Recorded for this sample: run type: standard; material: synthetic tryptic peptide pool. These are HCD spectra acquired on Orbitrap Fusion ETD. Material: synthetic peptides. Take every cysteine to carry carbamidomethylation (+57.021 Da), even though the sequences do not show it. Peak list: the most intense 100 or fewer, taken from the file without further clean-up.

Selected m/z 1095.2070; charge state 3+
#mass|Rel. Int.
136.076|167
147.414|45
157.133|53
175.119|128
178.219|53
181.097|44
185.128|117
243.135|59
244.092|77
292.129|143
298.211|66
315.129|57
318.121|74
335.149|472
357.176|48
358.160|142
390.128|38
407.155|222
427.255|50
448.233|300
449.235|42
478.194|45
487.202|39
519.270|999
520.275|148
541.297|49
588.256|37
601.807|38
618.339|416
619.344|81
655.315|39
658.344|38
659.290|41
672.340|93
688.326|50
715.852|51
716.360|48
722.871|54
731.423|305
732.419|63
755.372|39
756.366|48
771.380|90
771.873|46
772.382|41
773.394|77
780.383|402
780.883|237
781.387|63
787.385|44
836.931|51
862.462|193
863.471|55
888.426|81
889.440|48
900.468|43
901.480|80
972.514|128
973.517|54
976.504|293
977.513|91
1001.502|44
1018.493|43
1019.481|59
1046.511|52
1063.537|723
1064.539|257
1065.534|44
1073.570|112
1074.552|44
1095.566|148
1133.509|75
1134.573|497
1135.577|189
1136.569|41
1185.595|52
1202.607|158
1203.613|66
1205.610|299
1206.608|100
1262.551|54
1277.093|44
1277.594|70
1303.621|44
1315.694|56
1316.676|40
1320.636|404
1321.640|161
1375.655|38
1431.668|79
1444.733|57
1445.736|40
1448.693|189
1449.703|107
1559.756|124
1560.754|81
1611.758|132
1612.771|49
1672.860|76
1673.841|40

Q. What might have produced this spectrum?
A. LALENMTKATELEDIYQDAASNMLVAICR
How sure: very strong

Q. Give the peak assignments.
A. 175.119 (y1 +R), 335.149 (y2 +C), 448.233 (y3 +I), 519.270 (y4 +A), 618.339 (y5 +V), 731.423 (y6 +L), 862.462 (y7 +M), 976.504 (y8 +N), 1063.537 (y9 +S), 1134.573 (y10 +A), 1205.610 (y11 +A), 1320.636 (y12 +D), 1448.693 (y13 +Q), 1611.758 (y14 +Y), 185.128 (b2 +LA), 298.211 (b3 +L), 427.255 (b4 +E), 541.297 (b5 +N), 672.340 (b6 +M), 901.480 (b8 +TK), 972.514 (b9 +A), 1073.570 (b10 +T), 1202.607 (b11 +E), 601.807 (b11 2+), 1315.694 (b12 +L), 658.344 (b12 2+), 1444.733 (b13 +E), 722.871 (b13 2+), 1559.756 (b14 +D), 780.383 (b14 2+), 836.931 (b15 2+ +I), 1277.093 (b23 2+), 318.121 (y2-NH3), 1046.511 (y9-NH3), 1303.621 (y12-NH3), 1431.668 (y13-NH3), 715.852 (y13-H2O 2+), 655.315 (b6-NH3), 755.372 (b7-H2O), 771.380 (b14-H2O 2+), 157.133 (a2), 243.135 (LE internal), 244.092 (EN internal), 292.129 (YQ internal), 315.129 (QDA internal), 357.176 (LEN internal), 358.160 (LED internal), 407.155 (YQD internal), 478.194 (YQDA internal), 487.202 (ELED internal), 136.076 (imm(Y)), 449.235 (y3 isotope), 520.275 (y4 isotope), 619.344 (y5 isotope), 716.360 (y13-H2O 2+ isotope), 732.419 (y6 isotope), 771.873 (b14-H2O 2+ isotope), 772.382 (b14-H2O 2+ 2nd isotope), 780.883 (b14 2+ isotope), 781.387 (b14 2+ 2nd isotope), 863.471 (y7 isotope), 973.517 (b9 isotope), 977.513 (y8 isotope), 1064.539 (y9 isotope), 1065.534 (y9 2nd isotope), 1135.577 (y10 isotope), 1136.569 (y10 2nd isotope), 1203.613 (b11 isotope), 1206.608 (y11 isotope), 1277.594 (b23 2+ isotope), 1316.676 (b12 isotope), 1321.640 (y12 isotope), 1445.736 (b13 isotope), 1449.703 (y13 isotope), 1560.754 (b14 isotope), 1612.771 (y14 isotope)

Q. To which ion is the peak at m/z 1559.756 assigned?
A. The ion b14 accounts for m/z 1559.756: the first 14 residues (LALENMTKATELED), charge 1+.

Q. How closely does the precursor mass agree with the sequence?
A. Error +1.7 ppm vs. calculated m/z 1095.2051.

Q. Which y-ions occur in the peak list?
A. y1, y2, y3, y4, y5, y6, y7, y8, y9, y10, y11, y12, y13 and y14.